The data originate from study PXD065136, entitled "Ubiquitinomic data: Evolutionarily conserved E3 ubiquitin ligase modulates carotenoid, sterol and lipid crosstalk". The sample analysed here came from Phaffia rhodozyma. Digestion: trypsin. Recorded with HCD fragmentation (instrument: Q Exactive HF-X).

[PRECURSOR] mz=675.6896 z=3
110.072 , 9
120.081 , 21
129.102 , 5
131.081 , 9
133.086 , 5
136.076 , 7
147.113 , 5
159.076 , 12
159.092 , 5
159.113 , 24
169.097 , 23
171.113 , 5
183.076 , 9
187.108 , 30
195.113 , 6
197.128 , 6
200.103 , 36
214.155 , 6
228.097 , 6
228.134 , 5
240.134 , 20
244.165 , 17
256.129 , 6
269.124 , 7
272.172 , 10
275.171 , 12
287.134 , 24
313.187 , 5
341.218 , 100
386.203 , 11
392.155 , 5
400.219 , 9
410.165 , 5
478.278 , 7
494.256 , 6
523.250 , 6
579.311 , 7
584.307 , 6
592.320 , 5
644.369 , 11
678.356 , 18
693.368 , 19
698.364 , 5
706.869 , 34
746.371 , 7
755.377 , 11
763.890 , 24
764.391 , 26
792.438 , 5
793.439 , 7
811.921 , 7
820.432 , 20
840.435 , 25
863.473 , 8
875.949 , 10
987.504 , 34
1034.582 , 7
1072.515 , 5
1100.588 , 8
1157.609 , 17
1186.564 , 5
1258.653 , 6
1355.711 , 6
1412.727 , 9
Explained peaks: 147.11 (y1) | 244.17 (y2) | 341.22 (y3) | 171.11 (y3^2+) | 478.28 (y4) | 592.32 (y5) | 693.37 (y6) | 840.44 (y7) | 987.50 (y8) | 494.26 (y8^2+) | 1100.59 (y9) | 1157.61 (y10) | 579.31 (y10^2+) | 1258.65 (y11) | 1355.71 (y12) | 678.36 (y12^2+) | 1412.73 (y13) | 706.87 (y13^2+) | 763.89 (y14^2+) | 820.43 (y15^2+) | 187.11 (b2) | 386.20 (b4) | 129.10 (y1-H2O) | 755.38 (y14-NH3^2+) | 811.92 (y15-NH3^2+) | 875.95 (y16-NH3^2+) | 169.10 (b2-H2O) | 240.13 (b3-H2O) | 159.11 (a2) | 131.08 (internal SA-CO) | 159.08 (internal SA) | 195.11 (internal PP) | 200.10 (internal AQ) | 228.13 (internal LN) | 256.13 (internal GPT) | 269.12 (internal NGP) | 287.13 (internal SAQ) | 313.19 (internal AQL) | 400.22 (internal SAQL) | 110.07 (immonium H) | 120.08 (immonium F) | 764.39 (y14^2+ 13C)
Likeliest peptide: VSAQLNGPTGLFFTNHPPK
Confidence: 99%
Formula: C93H141N25O26
Theoretical neutral mass: 2024.0480 Da
Error: -0.5 ppm
Intensity explained: 82%
Backbone bonds with an ion: 16 of 18
Protein: Ribosome assembly factor mrt4 (A0A0F7SLG1)
Protein positions: 93-111
Order not fixed by the main ion series: V1-S2, A3-Q4